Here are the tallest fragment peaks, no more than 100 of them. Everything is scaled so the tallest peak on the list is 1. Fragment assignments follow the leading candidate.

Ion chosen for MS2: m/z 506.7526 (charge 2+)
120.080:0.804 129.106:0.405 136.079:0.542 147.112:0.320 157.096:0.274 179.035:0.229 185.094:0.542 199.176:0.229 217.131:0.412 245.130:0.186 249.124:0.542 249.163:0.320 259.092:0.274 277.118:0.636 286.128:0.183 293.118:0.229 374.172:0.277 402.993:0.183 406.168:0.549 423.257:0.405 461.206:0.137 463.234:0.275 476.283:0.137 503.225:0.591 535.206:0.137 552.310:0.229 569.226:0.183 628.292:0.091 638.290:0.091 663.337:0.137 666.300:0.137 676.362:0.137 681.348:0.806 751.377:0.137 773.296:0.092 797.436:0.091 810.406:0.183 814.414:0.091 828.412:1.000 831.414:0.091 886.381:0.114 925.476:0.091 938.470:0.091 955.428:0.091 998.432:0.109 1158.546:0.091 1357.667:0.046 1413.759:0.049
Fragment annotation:
Imm-F: 120.080
y_1: 147.112
a_2: 157.096
b_2: 185.094
internal PF: 245.130
internal FE-28: 249.124
internal EE: 259.092
internal FE: 277.118
internal PFE: 374.172
y_3: 423.257
b_4: 461.206
y_7^2: 463.234
y_4: 552.310
internal FEEY: 569.226
y_5-18: 663.337
y_5: 681.348
y_6-18: 810.406
y_6: 828.412
y_7: 925.476
Proposed peptide: SPFEEYLK (confidence 0.99)
Mods: none
Precursor mass error: -0.7 ppm
Intensity explained: 56%
Bonds covered: 6 of 7
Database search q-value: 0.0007
From protein: FAM3 metabolism regulating signaling molecule D (FAM3D, G1SI97)
Protein positions: 190-197
Neutral mass: 1011.491 Da
Residues whose order the peaks leave open: Y6-L7

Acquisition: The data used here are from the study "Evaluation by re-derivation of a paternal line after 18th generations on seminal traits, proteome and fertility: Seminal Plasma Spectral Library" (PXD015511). Derived from Oryctolagus cuniculus. Conditions of this sample: strain: paternal line R; material: seminal plasma; extract: 1D SDS-PAGE gel slices, in-gel trypsin digest. The protease used was trypsin. Mass spectrometer used: TripleTOF 5600.